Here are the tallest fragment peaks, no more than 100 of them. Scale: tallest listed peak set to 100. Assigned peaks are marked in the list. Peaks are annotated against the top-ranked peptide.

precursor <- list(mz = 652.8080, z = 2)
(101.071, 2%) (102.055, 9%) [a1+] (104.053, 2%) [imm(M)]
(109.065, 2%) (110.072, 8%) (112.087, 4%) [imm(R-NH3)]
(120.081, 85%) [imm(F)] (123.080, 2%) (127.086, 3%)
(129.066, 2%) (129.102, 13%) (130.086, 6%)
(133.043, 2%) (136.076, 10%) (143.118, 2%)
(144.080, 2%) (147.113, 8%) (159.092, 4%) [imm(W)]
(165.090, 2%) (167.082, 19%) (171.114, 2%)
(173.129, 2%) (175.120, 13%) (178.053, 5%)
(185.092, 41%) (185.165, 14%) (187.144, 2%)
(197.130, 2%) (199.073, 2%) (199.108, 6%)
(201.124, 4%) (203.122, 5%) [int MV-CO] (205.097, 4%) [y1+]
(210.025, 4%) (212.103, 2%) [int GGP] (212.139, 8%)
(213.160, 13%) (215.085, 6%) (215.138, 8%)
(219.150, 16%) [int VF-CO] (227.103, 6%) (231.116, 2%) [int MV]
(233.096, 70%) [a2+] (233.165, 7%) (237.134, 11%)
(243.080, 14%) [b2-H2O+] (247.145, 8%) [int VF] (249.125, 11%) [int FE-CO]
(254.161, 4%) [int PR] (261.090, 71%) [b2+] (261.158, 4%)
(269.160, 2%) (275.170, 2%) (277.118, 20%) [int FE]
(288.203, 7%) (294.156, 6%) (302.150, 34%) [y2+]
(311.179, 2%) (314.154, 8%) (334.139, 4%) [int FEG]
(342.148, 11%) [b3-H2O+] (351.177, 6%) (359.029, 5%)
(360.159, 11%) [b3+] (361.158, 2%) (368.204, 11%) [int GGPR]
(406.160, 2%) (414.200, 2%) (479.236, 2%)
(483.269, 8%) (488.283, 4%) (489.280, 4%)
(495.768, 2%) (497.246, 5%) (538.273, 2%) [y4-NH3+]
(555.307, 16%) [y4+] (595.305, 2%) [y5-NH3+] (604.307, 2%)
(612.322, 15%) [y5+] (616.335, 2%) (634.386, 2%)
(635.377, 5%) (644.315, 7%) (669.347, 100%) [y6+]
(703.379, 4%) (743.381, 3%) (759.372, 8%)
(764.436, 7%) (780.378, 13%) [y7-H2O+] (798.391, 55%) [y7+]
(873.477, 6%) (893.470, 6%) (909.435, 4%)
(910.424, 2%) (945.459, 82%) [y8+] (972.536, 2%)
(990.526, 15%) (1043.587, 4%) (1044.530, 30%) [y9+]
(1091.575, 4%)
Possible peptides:
1. EMVFEGGPRPW 99%
Formula: C60H85N15O16S | Intensity explained: 65% | Species: Homo sapiens

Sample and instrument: Taxonomy: Homo sapiens. Sample details: material: ejaculated spermatozoa. How were the ions fragmented? By HCD.